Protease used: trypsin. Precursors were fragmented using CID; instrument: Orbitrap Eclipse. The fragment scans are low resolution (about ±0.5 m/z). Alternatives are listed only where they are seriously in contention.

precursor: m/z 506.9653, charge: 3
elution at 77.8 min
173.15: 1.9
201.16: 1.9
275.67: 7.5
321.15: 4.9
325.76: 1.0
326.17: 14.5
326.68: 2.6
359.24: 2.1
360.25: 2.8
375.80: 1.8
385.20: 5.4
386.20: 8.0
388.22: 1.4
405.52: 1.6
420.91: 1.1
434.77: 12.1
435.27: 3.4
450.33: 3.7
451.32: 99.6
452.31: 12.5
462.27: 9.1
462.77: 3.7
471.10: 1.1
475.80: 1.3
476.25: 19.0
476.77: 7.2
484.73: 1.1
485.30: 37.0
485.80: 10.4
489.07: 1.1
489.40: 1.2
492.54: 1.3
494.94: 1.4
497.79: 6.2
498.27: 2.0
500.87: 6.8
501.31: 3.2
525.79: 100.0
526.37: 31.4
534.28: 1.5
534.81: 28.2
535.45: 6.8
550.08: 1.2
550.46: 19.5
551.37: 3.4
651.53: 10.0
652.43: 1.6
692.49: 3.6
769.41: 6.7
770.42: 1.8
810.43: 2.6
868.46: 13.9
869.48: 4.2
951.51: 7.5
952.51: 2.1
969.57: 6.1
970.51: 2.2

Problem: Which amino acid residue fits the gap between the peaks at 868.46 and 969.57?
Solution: The gap equals 101.11 and corresponds to threonine (T), which has a residue mass of 101.05.

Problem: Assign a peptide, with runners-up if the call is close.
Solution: (tmtpro)-WYDVTVK(tmtpro)
Est. probability: 98%

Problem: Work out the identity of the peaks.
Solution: y1 (451.32), y2 (550.46), y2²⁺ (275.67), y3 (651.53), y3²⁺ (326.17), b3 (769.41), b4 (868.46), b4²⁺ (434.77), b5 (969.57), b5²⁺ (485.30), b6²⁺ (534.81), b5-H2O (951.51), b5-H2O²⁺ (476.25), b6-H2O²⁺ (525.79), y1+i (452.31), y2+i (551.37), y3+i (652.43), b3+i (770.42), b4+i (869.48), b5-H2O+i (952.51), b5+i (970.51)

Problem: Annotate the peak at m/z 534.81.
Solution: You are looking at b6²⁺ at m/z 534.81, which corresponds to the first 6 residues (WYDVTV), charge 2+.

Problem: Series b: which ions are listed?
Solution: b3, b4, b5 and b6.

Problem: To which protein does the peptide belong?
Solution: phospholipase C (KY5_7016, A0A291QKM9), residues 649 to 655.

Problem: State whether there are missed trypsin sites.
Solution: No missed cleavages.